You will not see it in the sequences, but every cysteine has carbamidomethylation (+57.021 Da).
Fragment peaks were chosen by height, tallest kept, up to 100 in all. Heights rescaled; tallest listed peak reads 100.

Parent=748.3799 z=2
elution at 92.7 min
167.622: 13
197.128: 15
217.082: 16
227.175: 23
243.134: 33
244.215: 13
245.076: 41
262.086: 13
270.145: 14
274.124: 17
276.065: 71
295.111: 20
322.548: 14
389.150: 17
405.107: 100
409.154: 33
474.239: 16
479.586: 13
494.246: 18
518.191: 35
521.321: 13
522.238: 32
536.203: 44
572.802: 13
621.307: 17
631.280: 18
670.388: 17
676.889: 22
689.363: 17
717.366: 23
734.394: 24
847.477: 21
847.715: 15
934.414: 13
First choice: FM[+15.9949]NLVLLICDEL
Confidence: firm, 99%
Also possible: -
Mods: oxidation on M2 | Formula: C67H110N14O20S2 | Calculated mass: 1494.7462 Da | Precursor error: -0.7 ppm | Intensity explained: 55% | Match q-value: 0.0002 | Species: Entamoeba histolytica | Neutral mass: 1494.745 Da | Order not shown by the fragments: F1-M2, C9-L12
What each peak is: 536.20 [y4], 295.11 [b2], 409.15 [b3], 522.24 [b4], 621.31 [b5], 734.39 [b6], 847.48 [b7], 243.13 [y2-H2O], 518.19 [y4-H2O], 631.28 [y5-H2O], 717.37 [b6-NH3], 494.25 [a4], 389.15 [internal-ICD], 405.11 [internal-CDE], 474.24 [internal-M[+15.9949]NLV]

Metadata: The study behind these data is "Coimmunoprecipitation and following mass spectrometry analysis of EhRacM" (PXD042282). Organism: Entamoeba histolytica HM-1:IMSS. Cleaved with trypsin. Instrument: Orbitrap Fusion Lumos.